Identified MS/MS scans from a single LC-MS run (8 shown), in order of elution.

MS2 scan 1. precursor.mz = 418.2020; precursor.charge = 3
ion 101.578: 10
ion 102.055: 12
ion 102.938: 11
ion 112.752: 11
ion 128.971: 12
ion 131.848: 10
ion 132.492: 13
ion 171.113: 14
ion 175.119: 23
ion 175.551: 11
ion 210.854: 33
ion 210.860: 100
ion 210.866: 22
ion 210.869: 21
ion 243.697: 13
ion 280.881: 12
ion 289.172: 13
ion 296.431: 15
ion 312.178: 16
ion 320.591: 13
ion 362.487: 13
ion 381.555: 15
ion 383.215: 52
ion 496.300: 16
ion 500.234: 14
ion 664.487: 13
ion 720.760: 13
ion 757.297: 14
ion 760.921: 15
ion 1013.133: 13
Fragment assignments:
ion	m/z
Imm-E	102.055
a2	171.113
y1	175.119
y2	312.178
y3	383.215
y4	496.300
b7	757.297
Rank 1: TPNEADEIAHR
Match confidence: probable, 90%
Close rivals: none
Calculated mass: 1251.5844 Da
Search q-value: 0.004
Organism: Bacillus subtilis

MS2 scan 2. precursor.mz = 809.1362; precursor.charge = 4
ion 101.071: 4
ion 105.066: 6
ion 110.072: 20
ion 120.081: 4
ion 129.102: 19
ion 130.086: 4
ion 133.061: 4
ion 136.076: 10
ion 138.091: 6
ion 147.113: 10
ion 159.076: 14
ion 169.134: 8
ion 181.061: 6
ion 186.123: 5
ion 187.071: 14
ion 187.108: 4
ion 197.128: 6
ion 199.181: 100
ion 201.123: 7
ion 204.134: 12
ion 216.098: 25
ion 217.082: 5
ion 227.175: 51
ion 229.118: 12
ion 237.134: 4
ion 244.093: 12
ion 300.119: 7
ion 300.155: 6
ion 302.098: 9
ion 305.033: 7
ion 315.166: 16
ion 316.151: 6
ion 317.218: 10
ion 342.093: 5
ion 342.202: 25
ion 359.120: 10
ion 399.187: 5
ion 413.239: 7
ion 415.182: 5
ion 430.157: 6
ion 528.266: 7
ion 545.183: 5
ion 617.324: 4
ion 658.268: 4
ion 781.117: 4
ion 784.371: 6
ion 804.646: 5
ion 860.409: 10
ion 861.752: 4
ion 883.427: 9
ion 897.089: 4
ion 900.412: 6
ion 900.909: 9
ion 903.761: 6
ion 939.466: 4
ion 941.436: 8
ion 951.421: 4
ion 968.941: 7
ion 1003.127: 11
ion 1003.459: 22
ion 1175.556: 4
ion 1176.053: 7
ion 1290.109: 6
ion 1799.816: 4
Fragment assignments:
ion	m/z
Imm-Q	101.071
Imm-H	110.072
y1-H2O	129.102
y1-NH3	130.086
Imm-Y	136.076
y1	147.113
int DA-CO	159.076
y2-H2O	186.123
int DA	187.071
y2-NH3	187.108
a2	199.181
int LS	201.123
y2	204.134
int DQ-CO	216.098
b2	227.175
int LD	229.118
int VH	237.134
int DQ	244.093
int LDA	300.155
int DAD	302.098
int SVQ	315.166
int DLS	316.151
y3	317.218
b3	342.202
int DQD	359.120
b4	413.239
int LDAD	415.182
int DADQ	430.157
b5	528.266
y6	617.324
y8	883.427
y16^2	900.412
y16^2 M+1	900.909
y17^2	968.941
y27^3	1003.127
y27^3 M+1	1003.459
y21^2	1175.556
b21^2	1176.053
y16	1799.816
Rank 1: ILDADQDLSVQVHPNDEYANIHENGELGK
Match confidence: probable, 90%
Close rivals: none
Calculated mass: 3232.5273 Da
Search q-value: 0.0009
Organism: Bacillus subtilis

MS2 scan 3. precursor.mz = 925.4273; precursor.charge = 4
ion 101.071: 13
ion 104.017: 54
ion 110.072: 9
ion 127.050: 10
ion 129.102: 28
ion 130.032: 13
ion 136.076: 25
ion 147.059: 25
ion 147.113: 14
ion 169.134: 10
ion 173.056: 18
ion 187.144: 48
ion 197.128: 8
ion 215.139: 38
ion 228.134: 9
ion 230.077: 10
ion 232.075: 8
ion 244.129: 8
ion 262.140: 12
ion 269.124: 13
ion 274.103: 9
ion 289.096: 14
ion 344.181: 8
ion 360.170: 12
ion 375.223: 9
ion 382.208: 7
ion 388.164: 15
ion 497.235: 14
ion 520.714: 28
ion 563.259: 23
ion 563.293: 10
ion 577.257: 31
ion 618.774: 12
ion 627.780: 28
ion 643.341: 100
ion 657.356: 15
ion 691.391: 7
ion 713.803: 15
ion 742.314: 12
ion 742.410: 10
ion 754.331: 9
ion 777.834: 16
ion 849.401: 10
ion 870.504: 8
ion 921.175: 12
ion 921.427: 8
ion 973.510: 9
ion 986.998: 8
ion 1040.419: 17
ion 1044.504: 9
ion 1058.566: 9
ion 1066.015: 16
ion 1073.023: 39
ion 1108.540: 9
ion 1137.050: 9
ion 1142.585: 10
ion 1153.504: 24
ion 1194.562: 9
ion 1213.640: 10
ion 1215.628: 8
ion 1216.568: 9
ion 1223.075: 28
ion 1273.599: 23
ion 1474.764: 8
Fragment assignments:
ion	m/z
Imm-Q	101.071
Imm-H	110.072
y1-H2O	129.102
a1	147.059
y1	147.113
int VP-CO	169.134
int GD	173.056
int LT-CO	187.144
int VP	197.128
int LT	215.139
int VQ	228.134
int DN	230.077
b2	232.075
y2-H2O	244.129
y2	262.140
int TGD	274.103
b3	289.096
a4	360.170
y3	375.223
int VPAN	382.208
b4	388.164
b10^2	520.714
b11^2	577.257
b12-H2O^2	618.774
b12^2	627.780
y6	657.356
b14^2	713.803
b15^2	742.314
b7	754.331
b16^2	777.834
y24^3	849.401
precursor-NH3^4	921.175
precursor-NH3^4 M+1	921.427
y17^2	986.998
b10	1040.419
y18^2	1044.504
y19^2	1073.023
y20^2	1108.540
y21^2	1137.050
b11	1153.504
y22^2	1194.562
y23^2	1223.075
y24^2	1273.599
Rank 1: C[+71.0371]GGVQHTGDNLTGDGAGDDEQIM[+15.9949]IDLDKVPANIDK
Match confidence: probable, 90%
Close rivals: none
Organism: Bacillus subtilis

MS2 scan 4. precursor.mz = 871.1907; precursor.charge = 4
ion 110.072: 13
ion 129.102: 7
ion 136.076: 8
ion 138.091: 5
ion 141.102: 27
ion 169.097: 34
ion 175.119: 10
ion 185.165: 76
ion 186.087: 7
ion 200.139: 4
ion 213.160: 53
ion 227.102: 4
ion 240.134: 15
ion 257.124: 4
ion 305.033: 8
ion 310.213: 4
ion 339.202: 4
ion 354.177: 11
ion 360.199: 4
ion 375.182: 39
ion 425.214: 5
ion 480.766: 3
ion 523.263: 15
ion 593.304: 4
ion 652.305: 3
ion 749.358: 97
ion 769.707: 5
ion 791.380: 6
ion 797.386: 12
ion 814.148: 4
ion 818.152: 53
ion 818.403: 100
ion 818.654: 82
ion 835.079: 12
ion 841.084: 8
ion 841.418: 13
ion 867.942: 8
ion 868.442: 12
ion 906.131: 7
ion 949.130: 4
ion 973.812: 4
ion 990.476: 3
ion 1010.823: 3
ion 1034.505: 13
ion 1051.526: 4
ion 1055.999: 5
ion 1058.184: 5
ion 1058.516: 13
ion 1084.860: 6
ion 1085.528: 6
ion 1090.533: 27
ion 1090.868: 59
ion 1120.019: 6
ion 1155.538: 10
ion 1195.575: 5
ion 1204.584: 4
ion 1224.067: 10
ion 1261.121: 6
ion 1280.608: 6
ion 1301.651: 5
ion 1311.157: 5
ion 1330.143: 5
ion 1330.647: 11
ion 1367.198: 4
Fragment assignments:
ion	m/z
Imm-H	110.072
Imm-Y	136.076
int PA-CO	141.102
int PA	169.097
y1	175.119
a2	185.165
int AN	186.087
b2	213.160
int PE	227.102
int PAA	240.134
int AAN	257.124
b3	310.213
int PAAN	354.177
y3	360.199
y6^2	375.182
int PAANA	425.214
y4	523.263
y5	652.305
y6	749.358
y31^4	818.152
y31^4 M+1	818.403
y31^4 M+2	818.654
y16^2	867.942
y16^2 M+1	868.442
y26^3	949.130
y28^3	1010.823
y29^3	1034.505
y30^3	1058.184
y30^3 M+1	1058.516
y31^3	1090.533
y31^3 M+1	1090.868
y20^2	1120.019
y21^2	1155.538
y22^2	1224.067
y23^2	1280.608
b26-H2O^2	1301.651
y24^2	1330.143
y24^2 M+1	1330.647
b27^2	1367.198
Rank 1: VLPAANASVVLHAEMEDGRVVSGESTIPEYGQR
Match confidence: secure, 99%
Close rivals: none
Calculated mass: 3480.7307 Da
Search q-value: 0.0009
Organism: Bacillus subtilis

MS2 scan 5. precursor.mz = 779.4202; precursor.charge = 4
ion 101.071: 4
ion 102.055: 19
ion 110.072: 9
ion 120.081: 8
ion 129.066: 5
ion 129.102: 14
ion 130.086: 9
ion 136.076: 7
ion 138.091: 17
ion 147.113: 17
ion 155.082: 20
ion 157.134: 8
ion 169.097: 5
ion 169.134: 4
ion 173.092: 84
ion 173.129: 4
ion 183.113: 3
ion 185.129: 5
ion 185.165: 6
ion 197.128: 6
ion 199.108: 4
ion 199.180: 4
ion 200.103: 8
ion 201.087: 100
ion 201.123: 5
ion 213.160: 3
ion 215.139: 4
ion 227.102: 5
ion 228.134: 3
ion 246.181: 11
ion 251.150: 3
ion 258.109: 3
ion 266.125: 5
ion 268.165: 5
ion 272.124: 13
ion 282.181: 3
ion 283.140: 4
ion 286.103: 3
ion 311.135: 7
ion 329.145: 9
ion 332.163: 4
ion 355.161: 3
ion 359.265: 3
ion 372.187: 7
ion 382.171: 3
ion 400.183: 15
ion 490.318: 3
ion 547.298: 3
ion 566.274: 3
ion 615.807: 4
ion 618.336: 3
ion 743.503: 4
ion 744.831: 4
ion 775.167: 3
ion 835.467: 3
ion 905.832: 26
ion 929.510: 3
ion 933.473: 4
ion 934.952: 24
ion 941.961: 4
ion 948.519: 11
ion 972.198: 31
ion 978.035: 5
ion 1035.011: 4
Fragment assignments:
ion	m/z
Imm-Q	101.071
Imm-E	102.055
Imm-H	110.072
int AG	129.066
y1-H2O	129.102
y1-NH3	130.086
Imm-Y	136.076
y1	147.113
int AI-CO	157.134
int AP	169.097
a2	173.092
int VT-CO	173.129
int VT-H2O	183.113
int AI	185.129
int VI-CO	185.165
int TI-H2O	197.128
int AGA	200.103
b2	201.087
int VT	201.123
int VI	213.160
int TI	215.139
int LN	228.134
y2	246.181
int IH	251.150
int QE	258.109
int HQ	266.125
b3	272.124
int PAI	282.181
b4-H2O	311.135
b4	329.145
y3	359.265
a5	372.187
b5-H2O	382.171
b5	400.183
y9^2	490.318
int PAIHQ	547.298
y7	743.503
precursor-NH3^4	775.167
y15^2	835.467
y25^3	905.832
y26^3	929.510
y27^3	948.519
y28^3	972.198
y18^2	978.035
Rank 1: AEAGAPAIHQTIGDLNVGQEYHVTVIAIVK
Match confidence: probable, 90%
Close rivals: none
Calculated mass: 3113.6509 Da
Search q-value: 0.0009
Organism: Bacillus subtilis

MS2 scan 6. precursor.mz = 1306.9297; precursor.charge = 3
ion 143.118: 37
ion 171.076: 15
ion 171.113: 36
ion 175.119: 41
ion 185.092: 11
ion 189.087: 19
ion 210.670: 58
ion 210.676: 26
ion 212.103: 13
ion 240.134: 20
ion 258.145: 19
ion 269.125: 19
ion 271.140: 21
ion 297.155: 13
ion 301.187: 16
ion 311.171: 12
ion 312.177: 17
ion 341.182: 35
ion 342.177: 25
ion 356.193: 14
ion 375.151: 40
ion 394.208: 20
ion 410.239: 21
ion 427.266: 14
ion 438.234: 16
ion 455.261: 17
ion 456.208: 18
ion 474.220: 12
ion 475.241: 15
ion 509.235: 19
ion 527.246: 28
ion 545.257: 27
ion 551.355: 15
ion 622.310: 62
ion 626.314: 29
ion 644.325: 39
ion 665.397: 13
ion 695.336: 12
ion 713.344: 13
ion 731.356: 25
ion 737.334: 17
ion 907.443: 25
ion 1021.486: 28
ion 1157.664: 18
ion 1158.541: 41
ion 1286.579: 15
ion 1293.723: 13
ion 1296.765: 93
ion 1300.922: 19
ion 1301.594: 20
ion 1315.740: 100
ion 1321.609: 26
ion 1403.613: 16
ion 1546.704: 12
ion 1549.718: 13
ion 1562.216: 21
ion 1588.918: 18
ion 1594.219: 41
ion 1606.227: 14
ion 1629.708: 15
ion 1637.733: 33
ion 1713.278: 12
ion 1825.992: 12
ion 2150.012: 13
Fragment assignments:
ion	m/z
a2	143.118
b2	171.113
y1	175.119
b3-H2O	240.134
b3	258.145
int PNG	269.125
y2	312.177
b4-H2O	341.182
int STAD	375.151
y3	475.241
b6-H2O	527.246
b6	545.257
y4	622.310
b7-H2O	626.314
b7	644.325
b8-H2O	713.344
b8	731.356
y5	737.334
y7	907.443
precursor-H2O^3	1300.922
y12	1549.718
y28-NH3^2	1629.708
Rank 1: GLSTADVSPNGIM[Oxidation]SPFDESM[Oxidation]TSLNLYHDGIDFYHR
Match confidence: probable, 85%
Close rivals: none
Calculated mass: 3917.7513 Da
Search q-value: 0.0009
Organism: Bacillus subtilis

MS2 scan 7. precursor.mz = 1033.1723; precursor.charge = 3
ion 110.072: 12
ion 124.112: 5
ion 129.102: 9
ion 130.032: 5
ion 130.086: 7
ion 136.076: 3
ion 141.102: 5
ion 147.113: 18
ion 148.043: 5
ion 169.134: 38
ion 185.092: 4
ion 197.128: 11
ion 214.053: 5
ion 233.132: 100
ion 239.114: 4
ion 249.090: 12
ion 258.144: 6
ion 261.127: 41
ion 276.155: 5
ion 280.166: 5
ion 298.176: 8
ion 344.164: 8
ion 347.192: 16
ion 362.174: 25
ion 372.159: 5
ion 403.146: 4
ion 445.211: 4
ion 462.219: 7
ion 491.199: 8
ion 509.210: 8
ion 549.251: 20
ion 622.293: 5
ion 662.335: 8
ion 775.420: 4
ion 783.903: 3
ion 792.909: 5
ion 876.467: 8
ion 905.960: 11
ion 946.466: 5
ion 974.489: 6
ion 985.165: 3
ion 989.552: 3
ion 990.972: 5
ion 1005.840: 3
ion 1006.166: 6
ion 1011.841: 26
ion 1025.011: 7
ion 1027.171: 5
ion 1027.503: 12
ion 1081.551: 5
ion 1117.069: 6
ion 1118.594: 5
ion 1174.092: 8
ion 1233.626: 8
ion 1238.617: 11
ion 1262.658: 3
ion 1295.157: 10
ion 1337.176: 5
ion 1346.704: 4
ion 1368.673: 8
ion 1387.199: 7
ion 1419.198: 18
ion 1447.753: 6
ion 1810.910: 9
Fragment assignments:
ion	m/z
Imm-H	110.072
y1-H2O	129.102
y1-NH3	130.086
y1	147.113
b2-CH4SO	197.128
a2	233.132
int TH	239.114
int TM[Oxidation]	249.090
y2-H2O	258.144
b2	261.127
y2	276.155
b3-CH4SO	298.176
b3-H2O	344.164
y3	347.192
b3	362.174
int SDAE	403.146
b4-CH4SO	445.211
y4	462.219
b4-H2O	491.199
b4	509.210
y5	549.251
b5	622.293
y6	662.335
y7	775.420
y14-H2O^2	783.903
y14^2	792.909
y8	876.467
y16^2	905.960
y25^3	946.466
y17^2	974.489
y9	989.552
precursor-CH4SO^3	1011.841
y18^2	1025.011
precursor-H2O^3	1027.171
precursor-NH3^3	1027.503
y19^2	1081.551
y20^2	1117.069
y10	1118.594
y21^2	1174.092
y11	1233.626
y22^2	1238.617
y23^2	1295.157
y12	1346.704
y24^2	1368.673
y25-CH4SO^2	1387.199
y25^2	1419.198
y13	1447.753
y16	1810.910
Rank 1: M[Oxidation]ITM[Oxidation]LENALTHPEHTIDELTLISDAEK
Match confidence: secure, 99%
Close rivals: none
Calculated mass: 3096.4995 Da
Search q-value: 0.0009
Organism: Bacillus subtilis

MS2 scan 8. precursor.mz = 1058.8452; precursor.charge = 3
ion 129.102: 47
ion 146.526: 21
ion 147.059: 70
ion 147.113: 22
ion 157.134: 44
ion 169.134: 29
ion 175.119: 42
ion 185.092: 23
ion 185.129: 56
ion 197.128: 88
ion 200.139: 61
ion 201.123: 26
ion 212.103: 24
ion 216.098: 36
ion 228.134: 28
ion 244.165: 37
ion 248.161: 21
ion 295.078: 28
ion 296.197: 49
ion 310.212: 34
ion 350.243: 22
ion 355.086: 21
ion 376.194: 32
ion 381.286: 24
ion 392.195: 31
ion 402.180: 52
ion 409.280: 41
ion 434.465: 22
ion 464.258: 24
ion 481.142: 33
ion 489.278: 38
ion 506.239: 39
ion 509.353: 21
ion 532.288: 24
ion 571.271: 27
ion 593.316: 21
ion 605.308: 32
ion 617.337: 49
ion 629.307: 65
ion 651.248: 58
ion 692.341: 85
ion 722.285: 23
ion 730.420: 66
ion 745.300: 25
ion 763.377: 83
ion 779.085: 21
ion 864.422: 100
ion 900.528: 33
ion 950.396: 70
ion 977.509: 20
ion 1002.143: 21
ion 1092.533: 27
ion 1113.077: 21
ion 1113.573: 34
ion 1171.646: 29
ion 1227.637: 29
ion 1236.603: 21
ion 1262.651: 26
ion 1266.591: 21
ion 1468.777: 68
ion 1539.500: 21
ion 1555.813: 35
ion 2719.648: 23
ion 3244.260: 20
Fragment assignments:
ion	m/z
y1-H2O	129.102
y1	147.113
y2	248.161
b2	295.078
b4	481.142
y4	532.288
int PSSGEI	571.271
b6	651.248
b7	722.285
b9	950.396
y18^2	977.509
y21^2	1113.077
y21^2 M+1	1113.573
y10	1171.646
y24^2	1262.651
y13	1468.777
y14	1555.813
Rank 1: M[Oxidation]M[Oxidation]GEGIAVEPSSGEIVSPAEGEVIQIFHTK
Match confidence: probable, 90%
Close rivals: none
Calculated mass: 3173.5261 Da
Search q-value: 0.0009
Organism: Bacillus subtilis

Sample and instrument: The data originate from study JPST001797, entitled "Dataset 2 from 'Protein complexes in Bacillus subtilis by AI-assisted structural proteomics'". Taxonomy: Bacillus subtilis subsp. subtilis str. 168. In-cell DSSO crosslinking, lysis, insoluble debris fraction, tryptic digestion, SCX enrichment/fractionation then peptide SEC; LC-MS/MS on Q Exactive HF with Ultimate 3000 UHPLC. The sample: strain: 168; material: cell debris (insoluble fraction); treatment: in-cell crosslinking with DSSO; fraction: SCX 7, SEC 7. Digested with trypsin. Data were collected on Q Exactive HF.